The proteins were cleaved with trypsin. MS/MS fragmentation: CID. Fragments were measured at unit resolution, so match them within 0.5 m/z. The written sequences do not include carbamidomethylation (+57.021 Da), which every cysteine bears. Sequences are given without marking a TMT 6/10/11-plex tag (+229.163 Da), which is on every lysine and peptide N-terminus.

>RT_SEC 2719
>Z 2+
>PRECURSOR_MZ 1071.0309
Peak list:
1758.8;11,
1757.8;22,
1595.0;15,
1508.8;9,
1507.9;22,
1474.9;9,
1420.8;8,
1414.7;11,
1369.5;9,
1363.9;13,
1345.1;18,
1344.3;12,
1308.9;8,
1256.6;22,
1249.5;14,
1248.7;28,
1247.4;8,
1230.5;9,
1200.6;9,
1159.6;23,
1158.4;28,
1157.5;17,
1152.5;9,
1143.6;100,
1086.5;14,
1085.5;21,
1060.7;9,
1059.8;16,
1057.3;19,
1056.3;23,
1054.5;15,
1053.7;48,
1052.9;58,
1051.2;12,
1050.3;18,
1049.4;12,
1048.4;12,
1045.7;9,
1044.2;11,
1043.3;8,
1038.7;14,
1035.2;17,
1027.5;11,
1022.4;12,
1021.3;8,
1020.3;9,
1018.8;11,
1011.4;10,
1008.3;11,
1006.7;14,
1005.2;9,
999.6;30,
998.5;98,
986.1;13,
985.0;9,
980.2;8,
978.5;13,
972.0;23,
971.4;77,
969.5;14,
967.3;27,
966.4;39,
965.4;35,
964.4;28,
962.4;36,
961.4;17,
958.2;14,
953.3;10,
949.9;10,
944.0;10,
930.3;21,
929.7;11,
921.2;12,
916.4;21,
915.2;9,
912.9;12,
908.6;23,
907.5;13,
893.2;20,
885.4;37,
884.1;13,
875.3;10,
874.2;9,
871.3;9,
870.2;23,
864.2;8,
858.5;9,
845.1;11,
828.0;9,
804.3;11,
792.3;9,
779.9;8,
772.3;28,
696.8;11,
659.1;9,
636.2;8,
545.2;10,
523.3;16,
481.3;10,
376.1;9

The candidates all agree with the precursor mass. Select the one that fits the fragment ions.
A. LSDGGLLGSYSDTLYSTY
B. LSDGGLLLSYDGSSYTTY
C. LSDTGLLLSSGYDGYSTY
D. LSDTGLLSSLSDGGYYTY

It is B, LSDGGLLLSYDGSSYTTY.

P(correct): 99%
Fragment annotation: 893.2 (y8) | 1056.3 (y9) | 1143.6 (y10) | 1256.6 (y11) | 1369.5 (y12) | 545.2 (b3) | 659.1 (b5) | 772.3 (b6) | 885.4 (b7) | 998.5 (b8) | 1085.5 (b9) | 1248.7 (b10) | 1420.8 (b12) | 1507.9 (b13) | 1595.0 (b14) | 1757.8 (b15) | 875.3 (y8-H2O) | 999.6 (b8 isotope) | 1057.3 (y9 isotope) | 1086.5 (b9 isotope) | 1249.5 (b10 isotope) | 1508.8 (b13 isotope) | 1758.8 (b15 isotope)